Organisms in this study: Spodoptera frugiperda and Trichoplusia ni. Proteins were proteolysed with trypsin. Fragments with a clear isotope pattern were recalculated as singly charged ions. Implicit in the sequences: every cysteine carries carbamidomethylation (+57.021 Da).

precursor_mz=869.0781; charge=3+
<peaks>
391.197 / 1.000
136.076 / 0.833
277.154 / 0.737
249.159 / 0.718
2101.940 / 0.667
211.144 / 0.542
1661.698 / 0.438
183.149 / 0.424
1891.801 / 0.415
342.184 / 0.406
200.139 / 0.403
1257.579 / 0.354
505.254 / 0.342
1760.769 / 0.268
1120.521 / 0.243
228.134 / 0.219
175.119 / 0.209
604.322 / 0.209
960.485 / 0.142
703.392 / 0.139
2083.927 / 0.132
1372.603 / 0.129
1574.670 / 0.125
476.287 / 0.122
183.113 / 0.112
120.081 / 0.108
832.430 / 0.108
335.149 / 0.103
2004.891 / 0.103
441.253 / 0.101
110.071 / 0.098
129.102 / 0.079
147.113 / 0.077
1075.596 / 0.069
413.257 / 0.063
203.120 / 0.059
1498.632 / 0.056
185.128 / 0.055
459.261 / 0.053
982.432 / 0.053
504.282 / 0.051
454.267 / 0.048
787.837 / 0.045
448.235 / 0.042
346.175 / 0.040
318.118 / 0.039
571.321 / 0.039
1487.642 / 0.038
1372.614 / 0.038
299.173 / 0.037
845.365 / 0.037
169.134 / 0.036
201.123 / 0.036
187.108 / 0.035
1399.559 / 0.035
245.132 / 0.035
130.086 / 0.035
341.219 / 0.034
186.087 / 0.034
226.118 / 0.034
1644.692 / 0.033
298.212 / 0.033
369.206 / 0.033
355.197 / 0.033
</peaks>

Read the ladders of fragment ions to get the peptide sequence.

With m/z 869.0781 and charge 3+, the precursor has a neutral mass of 2604.212 Da.

Series: y; read from: C-terminus; start: water plus a proton (19.018):
y1 175.119: +156.101 = R
y2 335.149: +160.030 = C(+57.02)
y3 448.235: +113.086 = L/I
y4 505.254: +57.019 = G
y5 604.322: +99.068 = V
y6 703.392: +99.070 = V
y7 832.430: +129.038 = E
y8 960.485: +128.055 = Q
y9 1120.521: +160.036 = C(+57.02)
y10 1257.579: +137.058 = H
y11 1372.614: +115.035 = D
y12 1487.642: +115.028 = D
y13 1574.670: +87.028 = S
y14 1661.698: +87.028 = S
y15 1760.769: +99.071 = V
y16 1891.801: +131.032 = M
y17 2004.891: +113.090 = L/I
y18 2101.940: +97.049 = P
MH+ exceeds the last y ion by 503.28, corresponding to a gap, not read here

We read the b series from the N-terminus, starting from a proton (1.007):
b2 277.154: +276.147 = possibly L/I + Y (order not shown)
b3 391.197: +114.043 = N
b4 504.282: +113.085 = L/I

That gives <gap 276.147>NLPLMVSSDDHCQEVVGLCR; these steps do not settle the rest. Mass does not tell L from I, so L stands for either.

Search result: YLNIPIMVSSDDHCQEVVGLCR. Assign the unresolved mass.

Gap 276.147 -> YL (276.147)
Its calculated mass is 2604.213 Da, and the precursor gives 2604.212.

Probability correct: 0.99
Fragment annotation: b_3 = 391.197, imm(Y) = 136.076, b_2 = 277.154, a_2 = 249.159, y_18 = 2101.940, int IP = 211.144, y_14 = 1661.698, int IP-CO = 183.149, y_16 = 1891.801, int PIM = 342.184, int LN-CO = 200.139, y_10 = 1257.579, y_4 = 505.254, y_15 = 1760.769, y_9 = 1120.521, int LN = 228.134, y_1 = 175.119, y_5 = 604.322, y_8 = 960.485, y_6 = 703.392, b_18-NH3 = 2083.927, y_13 = 1574.670, a_4 = 476.287, y_7 = 832.430, y_2 = 335.149, y_17 = 2004.891, int PIMV = 441.253, imm(H) = 110.071, b_4 = 504.282, y_13++ = 787.837, y_3 = 448.235, y_12 = 1487.642, y_11 = 1372.614, int VS = 187.108, int IM = 245.132, int LNI = 341.219